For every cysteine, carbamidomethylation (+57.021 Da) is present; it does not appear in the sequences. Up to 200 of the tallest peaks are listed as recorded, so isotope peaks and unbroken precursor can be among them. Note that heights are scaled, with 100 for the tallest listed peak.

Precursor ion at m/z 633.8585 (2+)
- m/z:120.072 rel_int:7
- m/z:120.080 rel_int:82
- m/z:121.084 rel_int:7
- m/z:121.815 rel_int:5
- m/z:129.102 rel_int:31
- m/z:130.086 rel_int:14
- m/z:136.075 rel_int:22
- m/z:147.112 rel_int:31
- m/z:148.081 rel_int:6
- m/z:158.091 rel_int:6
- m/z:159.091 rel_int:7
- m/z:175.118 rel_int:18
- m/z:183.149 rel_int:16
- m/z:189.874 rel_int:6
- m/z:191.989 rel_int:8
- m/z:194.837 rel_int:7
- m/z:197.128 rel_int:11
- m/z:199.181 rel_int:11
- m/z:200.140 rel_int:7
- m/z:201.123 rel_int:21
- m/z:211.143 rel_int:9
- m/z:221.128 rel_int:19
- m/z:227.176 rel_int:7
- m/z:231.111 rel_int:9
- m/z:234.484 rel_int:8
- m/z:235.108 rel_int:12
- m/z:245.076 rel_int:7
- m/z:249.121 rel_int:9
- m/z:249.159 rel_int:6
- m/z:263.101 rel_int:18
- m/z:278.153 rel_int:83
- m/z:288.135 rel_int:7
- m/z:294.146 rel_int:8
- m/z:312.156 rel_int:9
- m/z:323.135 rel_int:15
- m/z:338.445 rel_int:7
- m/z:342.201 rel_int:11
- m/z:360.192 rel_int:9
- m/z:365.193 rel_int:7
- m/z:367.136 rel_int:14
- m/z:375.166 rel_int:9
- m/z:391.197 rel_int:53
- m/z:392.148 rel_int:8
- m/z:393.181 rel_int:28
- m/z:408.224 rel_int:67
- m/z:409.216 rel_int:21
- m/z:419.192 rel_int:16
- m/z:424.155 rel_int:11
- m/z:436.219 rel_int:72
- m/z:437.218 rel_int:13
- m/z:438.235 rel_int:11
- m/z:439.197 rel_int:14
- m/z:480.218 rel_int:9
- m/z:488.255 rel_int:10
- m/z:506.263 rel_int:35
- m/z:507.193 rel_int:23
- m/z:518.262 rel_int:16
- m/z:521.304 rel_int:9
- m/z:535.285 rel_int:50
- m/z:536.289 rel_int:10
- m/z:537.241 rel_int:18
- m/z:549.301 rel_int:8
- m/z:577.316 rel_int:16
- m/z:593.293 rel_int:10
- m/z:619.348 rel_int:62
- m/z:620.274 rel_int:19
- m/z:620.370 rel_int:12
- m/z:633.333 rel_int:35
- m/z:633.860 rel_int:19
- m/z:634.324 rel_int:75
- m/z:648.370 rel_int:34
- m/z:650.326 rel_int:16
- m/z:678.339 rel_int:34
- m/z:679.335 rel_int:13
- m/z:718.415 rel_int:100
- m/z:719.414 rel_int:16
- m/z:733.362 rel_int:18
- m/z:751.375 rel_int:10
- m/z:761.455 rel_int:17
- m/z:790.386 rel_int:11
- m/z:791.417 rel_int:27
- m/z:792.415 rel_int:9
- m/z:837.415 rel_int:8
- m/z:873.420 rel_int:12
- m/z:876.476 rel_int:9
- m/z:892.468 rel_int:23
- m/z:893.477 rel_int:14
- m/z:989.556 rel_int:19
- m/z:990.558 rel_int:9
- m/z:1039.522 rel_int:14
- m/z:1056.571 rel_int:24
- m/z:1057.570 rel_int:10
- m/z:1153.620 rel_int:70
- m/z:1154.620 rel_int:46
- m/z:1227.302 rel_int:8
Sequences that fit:
  IPD[Dehydrated]QLVILDMK: 90%
Modifications: dehydration on D3 | Chemical formula: C58H99N13O16S | Monoisotopic mass: 1265.7053 Da | Bonds covered: 9 of 10 | Taxon: Homo sapiens | Neutral mass: 1265.702 Da
Assignments: {"718.415": "y6+", "278.153": "y2+", "436.219": "b4+", "1153.620": "y10+", "408.224": "a4+", "619.348": "y5+", "535.285": "PD[Dehydrated]QLV internal", "1154.620": "y10+ M+1", "506.263": "y4+", "648.370": "b6+", "147.112": "y1+", "129.102": "y1-H2O+", "393.181": "y3+", "1056.571": "y9+", "989.556": "b9+", "633.860": "precursor++", "761.455": "b7+", "719.414": "y6+ M+1", "419.192": "b4-NH3+", "577.316": "y10++", "183.149": "a2+", "323.135": "PD[Dehydrated]Q internal", "130.086": "y1-NH3+", "438.235": "D[Dehydrated]QLV internal", "342.201": "ILD internal", "199.181": "IL-CO internal", "1057.570": "y9+ M+1", "488.255": "y4-H2O+", "536.289": "PD[Dehydrated]QLV internal M+1", "990.558": "b9+ M+1", "211.143": "b2+", "375.166": "y3-H2O+", "521.304": "a5+", "549.301": "b5+", "227.176": "IL internal"}

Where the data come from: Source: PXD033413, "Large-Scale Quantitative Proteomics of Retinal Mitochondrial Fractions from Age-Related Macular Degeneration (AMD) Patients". This one is from Homo sapiens. Experimental condition: material: retinal pigment epithelium, organelle-enriched fraction; clinical group: early AMD (Minnesota Grading System stage 2). The peptides come from proteins digested with trypsin. The peptides were measured on Orbitrap Fusion Lumos.